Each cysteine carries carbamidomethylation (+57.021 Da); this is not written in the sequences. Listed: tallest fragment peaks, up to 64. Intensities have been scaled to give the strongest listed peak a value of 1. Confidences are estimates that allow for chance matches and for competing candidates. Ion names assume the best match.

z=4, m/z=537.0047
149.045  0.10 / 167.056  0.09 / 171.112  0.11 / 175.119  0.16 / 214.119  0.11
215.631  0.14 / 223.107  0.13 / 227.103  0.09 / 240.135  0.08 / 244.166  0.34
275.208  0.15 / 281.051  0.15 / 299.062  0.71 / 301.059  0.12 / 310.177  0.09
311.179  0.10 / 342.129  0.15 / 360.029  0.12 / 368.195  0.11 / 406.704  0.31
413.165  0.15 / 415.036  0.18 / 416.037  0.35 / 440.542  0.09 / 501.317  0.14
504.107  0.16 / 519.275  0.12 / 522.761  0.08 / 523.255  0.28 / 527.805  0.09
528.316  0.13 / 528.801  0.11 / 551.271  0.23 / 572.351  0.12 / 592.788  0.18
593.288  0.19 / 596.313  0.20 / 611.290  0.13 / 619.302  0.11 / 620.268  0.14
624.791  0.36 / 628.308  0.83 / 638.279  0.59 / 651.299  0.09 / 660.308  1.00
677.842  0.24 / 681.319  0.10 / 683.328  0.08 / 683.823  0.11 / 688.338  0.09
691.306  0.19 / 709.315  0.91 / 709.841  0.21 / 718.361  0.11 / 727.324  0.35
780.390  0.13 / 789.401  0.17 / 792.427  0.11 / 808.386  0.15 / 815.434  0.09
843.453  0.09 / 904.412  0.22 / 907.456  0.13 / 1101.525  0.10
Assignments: 275.208: y2 +KK; 792.427: y7; 907.456: y8 +D; 522.761: y9^2+ +H; 1101.525: y10 +G; 551.271: y10^2+; 624.791: y11^2+ +M(+15.99); 660.308: y12^2+ +A; 440.542: y12^3+; 709.841: y13^2+ +V; 727.324: b7; 843.453: y8-CH4SO; 519.275: y10-CH4SO^2+; 592.788: y11-CH4SO^2+; 628.308: y12-CH4SO^2+; 651.299: y12-H2O^2+; 677.842: y13-CH4SO^2+; 523.255: b5-H2O; 638.279: b6-H2O; 709.315: b7-H2O; 808.386: b8-H2O; 342.129: int PED; 413.165: int PEDA; 593.288: y11-CH4SO^2+ iso1
Plausible peptides: {"EGKPEDAVAM(+15.99)GHDAGM(+15.99)ELKK": "90%"}
Formula: C88H145N25O33S2; Calculated monoisotopic mass: 2143.9878 Da; Precursor error: +0.9 ppm; Matched intensity: 52%; Bond coverage: 8 of 19; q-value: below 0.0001; Taxon: Ectocarpus siliculosus

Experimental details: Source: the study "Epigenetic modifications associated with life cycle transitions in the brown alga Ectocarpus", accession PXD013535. Taxon: Ectocarpus siliculosus. The sample: strain: Ec32; material: histones from isolated nuclei; extract: acid-extracted histones, SDS-PAGE gel band, protease digest. The digest was prepared with trypsin. Measured on Q Exactive HF-X (HCD).